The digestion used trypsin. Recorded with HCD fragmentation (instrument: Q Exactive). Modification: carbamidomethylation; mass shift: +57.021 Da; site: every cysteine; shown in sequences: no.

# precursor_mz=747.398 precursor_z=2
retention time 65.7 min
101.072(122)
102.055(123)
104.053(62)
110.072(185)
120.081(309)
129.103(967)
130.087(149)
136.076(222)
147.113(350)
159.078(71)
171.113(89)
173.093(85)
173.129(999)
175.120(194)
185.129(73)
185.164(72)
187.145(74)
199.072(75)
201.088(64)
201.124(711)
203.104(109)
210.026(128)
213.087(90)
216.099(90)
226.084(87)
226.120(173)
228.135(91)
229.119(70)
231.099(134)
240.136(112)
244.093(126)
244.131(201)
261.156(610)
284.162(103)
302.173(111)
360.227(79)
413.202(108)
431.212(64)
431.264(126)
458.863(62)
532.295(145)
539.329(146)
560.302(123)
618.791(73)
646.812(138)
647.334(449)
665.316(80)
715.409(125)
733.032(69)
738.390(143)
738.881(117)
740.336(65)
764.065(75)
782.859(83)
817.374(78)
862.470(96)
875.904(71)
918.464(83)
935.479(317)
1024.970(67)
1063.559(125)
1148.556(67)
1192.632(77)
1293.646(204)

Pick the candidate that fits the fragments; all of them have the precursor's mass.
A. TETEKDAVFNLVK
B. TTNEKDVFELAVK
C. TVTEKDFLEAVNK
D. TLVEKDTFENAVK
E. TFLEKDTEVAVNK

C. Ion types: b and y; matched: 3 for A, 2 for B, 14 for C, 3 for D and 4 for E.

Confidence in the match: secure, 99%
Identified fragments:
- 147.113: y(1)
- 261.156: y(2)
- 360.227: y(3)
- 431.264: y(4)
- 560.302: y(5)
- 935.479: y(8)
- 1063.559: y(9)
- 532.295: y(9) 2+
- 1192.632: y(10)
- 1293.646: y(11)
- 647.334: y(11) 2+
- 201.124: b(2)
- 302.173: b(3)
- 431.212: b(4)
- 129.103: y(1)-H2O
- 130.087: y(1)-NH3
- 244.131: y(2)-NH3
- 918.464: y(8)-NH3
- 284.162: b(3)-H2O
- 413.202: b(4)-H2O
- 173.129: a(2)
- 738.390: p-H2O 2+
- 738.881: p-NH3 2+
- 171.113: internal AV
- 173.093: internal EA-CO
- 201.088: internal EA
- 203.104: internal TE-CO
- 213.087: internal TE-H2O
- 231.099: internal TE
- 102.055: immonium E
- 120.081: immonium F